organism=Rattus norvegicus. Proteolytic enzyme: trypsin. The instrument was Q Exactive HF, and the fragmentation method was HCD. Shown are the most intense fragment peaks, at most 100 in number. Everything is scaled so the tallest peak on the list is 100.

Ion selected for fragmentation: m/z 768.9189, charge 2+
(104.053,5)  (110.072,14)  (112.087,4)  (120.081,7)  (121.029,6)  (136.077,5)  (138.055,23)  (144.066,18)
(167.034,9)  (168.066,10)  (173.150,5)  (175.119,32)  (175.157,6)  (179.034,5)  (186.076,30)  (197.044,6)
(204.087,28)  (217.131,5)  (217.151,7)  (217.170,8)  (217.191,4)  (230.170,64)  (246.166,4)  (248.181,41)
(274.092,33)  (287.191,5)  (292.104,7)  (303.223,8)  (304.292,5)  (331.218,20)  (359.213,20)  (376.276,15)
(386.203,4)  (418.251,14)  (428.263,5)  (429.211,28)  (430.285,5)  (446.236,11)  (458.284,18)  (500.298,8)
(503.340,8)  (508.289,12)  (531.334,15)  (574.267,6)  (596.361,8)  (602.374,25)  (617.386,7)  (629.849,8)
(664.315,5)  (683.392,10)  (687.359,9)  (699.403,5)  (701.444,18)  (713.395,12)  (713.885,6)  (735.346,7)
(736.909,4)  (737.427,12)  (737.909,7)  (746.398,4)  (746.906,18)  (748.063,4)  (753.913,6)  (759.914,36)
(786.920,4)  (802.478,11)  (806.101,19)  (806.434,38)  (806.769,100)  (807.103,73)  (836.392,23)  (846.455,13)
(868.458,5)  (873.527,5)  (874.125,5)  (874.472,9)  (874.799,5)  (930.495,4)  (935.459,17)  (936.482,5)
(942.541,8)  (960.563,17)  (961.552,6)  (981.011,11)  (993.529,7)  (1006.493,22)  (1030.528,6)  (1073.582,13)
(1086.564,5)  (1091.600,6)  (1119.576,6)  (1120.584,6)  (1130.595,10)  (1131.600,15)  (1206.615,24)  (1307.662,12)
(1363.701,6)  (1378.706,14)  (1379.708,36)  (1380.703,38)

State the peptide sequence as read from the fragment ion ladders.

The precursor at m/z 768.9189, charge 2+, has a neutral mass of 1535.823 Da.

y series, read from the C-terminus, beginning at water plus a proton (19.018):
y1 175.119: +156.101 = R
y ion 446.236: +271.117 = a gap (could be D + R, in either order)
y ion 664.315: +218.079 = a gap (could be A + M(+15.99), or M + S, in either order)
y ion 735.346: +71.031 = A
y ion 836.392: +101.046 = T
y ion 935.459: +99.067 = V
y ion 1006.493: +71.034 = A
y ion 1119.576: +113.083 = L/I
y ion 1206.615: +87.039 = S
From the end of the y ladder to the whole peptide (MH+): 330.22 = T with the terminal +229.16

Series: b; read from: N-terminus; start: a proton (1.007):
b1 331.218: +330.211 = T with the terminal +229.16
b2 418.251: +87.033 = S
b3 531.334: +113.083 = L/I
b4 602.374: +71.040 = A
b5 701.444: +99.070 = V
b6 802.478: +101.034 = T
b7 873.527: +71.049 = A
b8 960.563: +87.036 = S
b9 1091.600: +131.037 = M

Reading, N- to C-terminus: (tmt)-TSLAVTASM[271.117]R (unresolved stretches are given as masses). I and L are not distinguished.

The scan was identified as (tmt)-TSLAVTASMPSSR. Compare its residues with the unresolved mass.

271.117 = PSS (calculated 271.117)
Calculated mass 1535.818 Da; observed 1535.823 Da.

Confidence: 99%
Fragment assignments: 175.119: y1, 446.236: y4, 664.315: y6, 735.346: y7, 836.392: y8, 935.459: y9, 1006.493: y10, 1119.576: y11, 1206.615: y12, 331.218: b1, 418.251: b2, 531.334: b3, 602.374: b4, 701.444: b5, 802.478: b6, 873.527: b7, 960.563: b8, 1091.600: b9, 429.211: y4-17, 942.541: b8-18, 1073.582: b9-18, 303.223: a1, 503.340: a3, 759.914: prec-18^2+, 104.053: immonium M, 112.087: immonium R-17, 230.170: cleaved tag, 1120.584: y11 isotope